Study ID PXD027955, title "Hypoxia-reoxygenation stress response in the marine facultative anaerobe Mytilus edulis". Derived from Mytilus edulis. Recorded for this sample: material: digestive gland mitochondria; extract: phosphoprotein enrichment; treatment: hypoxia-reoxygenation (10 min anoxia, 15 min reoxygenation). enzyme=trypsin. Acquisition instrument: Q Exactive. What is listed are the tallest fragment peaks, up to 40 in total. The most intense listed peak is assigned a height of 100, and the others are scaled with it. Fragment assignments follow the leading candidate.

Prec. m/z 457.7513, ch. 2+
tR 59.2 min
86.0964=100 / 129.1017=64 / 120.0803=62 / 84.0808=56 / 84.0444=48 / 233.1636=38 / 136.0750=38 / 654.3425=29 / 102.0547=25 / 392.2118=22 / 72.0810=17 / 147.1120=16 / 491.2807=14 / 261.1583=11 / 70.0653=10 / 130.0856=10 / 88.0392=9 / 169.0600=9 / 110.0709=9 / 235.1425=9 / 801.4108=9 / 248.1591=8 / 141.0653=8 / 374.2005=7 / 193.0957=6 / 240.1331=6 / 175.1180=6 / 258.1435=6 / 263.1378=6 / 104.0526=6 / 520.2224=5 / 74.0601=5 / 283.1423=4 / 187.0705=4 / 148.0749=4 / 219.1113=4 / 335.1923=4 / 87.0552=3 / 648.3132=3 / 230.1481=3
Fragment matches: {"147.11": "y1+", "248.16": "y2+", "335.19": "y3+", "392.21": "y4+", "491.28": "y5+", "654.34": "y6+", "801.41": "y7+", "261.16": "b2+", "129.10": "y1-H2O+", "130.09": "y1-NH3+", "230.15": "y2-H2O+", "374.20": "y4-H2O+", "233.16": "a2+", "235.14": "int(YV-CO)", "263.14": "int(YV)", "72.08": "immonium V", "74.06": "immonium T", "84.08": "immonium K-NH3", "86.10": "immonium L/I", "120.08": "immonium F", "136.08": "immonium Y"}
Peptide: LFYVGSTK, almost certain, 99%
Elemental formula: C44H67N9O12
Monoisotopic mass: 913.4909 Da
Matched intensity: 75%
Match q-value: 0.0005
Taxon: Mytilus edulis